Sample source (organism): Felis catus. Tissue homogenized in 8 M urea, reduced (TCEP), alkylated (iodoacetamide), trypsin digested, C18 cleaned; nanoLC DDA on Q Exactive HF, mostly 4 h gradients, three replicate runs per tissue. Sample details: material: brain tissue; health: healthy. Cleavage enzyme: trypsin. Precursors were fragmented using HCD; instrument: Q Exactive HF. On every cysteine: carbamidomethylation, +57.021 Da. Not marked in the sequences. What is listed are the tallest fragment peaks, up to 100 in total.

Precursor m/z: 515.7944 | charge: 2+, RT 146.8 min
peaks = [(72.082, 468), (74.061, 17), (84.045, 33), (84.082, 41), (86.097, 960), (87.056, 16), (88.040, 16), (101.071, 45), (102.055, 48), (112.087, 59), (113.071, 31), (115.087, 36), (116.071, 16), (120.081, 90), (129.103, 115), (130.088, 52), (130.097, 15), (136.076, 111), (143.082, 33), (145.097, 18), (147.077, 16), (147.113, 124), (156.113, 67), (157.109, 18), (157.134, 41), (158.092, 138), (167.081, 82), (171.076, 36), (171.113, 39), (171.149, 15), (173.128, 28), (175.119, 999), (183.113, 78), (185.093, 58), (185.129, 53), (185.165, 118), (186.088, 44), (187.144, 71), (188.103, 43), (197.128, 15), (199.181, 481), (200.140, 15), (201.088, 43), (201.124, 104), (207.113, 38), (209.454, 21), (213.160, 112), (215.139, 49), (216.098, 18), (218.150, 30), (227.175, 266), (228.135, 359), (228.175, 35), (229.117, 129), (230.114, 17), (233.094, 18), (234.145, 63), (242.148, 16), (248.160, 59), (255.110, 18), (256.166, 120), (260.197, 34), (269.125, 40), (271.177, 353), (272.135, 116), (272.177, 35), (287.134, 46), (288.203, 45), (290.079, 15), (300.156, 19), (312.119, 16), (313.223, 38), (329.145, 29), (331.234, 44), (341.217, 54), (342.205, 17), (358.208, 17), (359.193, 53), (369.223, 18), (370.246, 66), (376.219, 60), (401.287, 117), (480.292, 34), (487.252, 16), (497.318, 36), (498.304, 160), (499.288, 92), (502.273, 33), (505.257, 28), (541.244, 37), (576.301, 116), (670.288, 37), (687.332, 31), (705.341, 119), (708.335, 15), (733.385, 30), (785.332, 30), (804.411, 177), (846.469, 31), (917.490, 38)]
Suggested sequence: LLVEAEQTK - high, 99%
Molecular formula: C45H79N11O16
Error: +3.5 ppm
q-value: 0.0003
Source protein: Hyaluronan and proteoglycan link protein 1 (HAPLN4, A0ABI7XVE4)
Taxon: Felis catus
Fragment matches:
86.097 imm L/I
199.181 a2
72.082 imm V
227.175 b2
804.411 y7
147.113 y1
705.341 y6
576.301 y5
129.103 y1-H2O
376.219 y3
248.160 y2
359.193 y3-NH3
130.088 y1-NH3
102.055 imm E
101.071 imm Q
84.082 imm K-NH3
917.490 y8
84.045 imm E-H2O
687.332 y6-H2O
329.145 internal-AEQ
505.257 y4
300.156 internal-VEA
358.208 y3-H2O
342.205 internal-LVE
74.061 imm T
487.252 y4-H2O